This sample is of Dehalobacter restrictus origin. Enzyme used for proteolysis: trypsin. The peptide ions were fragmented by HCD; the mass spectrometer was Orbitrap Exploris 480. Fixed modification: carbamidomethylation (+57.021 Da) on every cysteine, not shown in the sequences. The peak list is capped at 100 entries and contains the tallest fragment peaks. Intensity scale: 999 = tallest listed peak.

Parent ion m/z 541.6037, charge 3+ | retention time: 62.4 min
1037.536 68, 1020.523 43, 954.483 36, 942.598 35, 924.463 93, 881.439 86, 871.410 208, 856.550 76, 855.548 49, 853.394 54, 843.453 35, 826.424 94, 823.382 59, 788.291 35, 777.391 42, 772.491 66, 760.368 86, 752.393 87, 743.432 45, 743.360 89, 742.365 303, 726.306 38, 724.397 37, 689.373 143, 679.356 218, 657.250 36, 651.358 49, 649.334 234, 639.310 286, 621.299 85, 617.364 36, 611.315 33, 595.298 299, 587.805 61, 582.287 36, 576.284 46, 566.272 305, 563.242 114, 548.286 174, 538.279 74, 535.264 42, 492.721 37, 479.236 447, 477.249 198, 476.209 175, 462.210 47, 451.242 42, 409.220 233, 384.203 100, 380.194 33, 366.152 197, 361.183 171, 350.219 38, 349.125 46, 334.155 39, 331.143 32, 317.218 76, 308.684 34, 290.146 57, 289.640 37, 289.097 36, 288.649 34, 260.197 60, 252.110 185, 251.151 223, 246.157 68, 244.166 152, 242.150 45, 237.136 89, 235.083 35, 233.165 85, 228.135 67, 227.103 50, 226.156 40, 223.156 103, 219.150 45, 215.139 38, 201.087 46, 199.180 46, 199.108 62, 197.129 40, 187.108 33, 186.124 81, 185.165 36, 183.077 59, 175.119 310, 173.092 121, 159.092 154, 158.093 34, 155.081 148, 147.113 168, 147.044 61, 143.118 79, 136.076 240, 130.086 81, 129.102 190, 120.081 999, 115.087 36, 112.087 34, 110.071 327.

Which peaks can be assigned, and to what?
{"175.119": "y1", "246.157": "y2", "409.220": "y3", "595.298": "y4", "742.365": "y5", "871.410": "y6", "251.151": "b2", "582.287": "b5", "639.310": "b6", "752.393": "b7", "881.439": "b8", "158.093": "y1-NH3", "289.640": "y4-NH3++", "853.394": "y6-H2O", "621.299": "b6-H2O", "223.156": "a2", "611.315": "a6", "724.397": "a7", "576.284": "internal IEFW", "110.071": "imm H", "112.087": "imm R-NH3", "120.081": "imm F", "136.076": "imm Y", "159.092": "imm W"}

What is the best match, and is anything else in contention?
HLTTEGIEFWYAR
Confidence: confident

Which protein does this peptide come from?
DNA damage-inducible protein D (dinD, A0A857DGS0), residues 17 to 29.

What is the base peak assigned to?
Identity of m/z 120.081: imm F - the immonium ion of phenylalanine.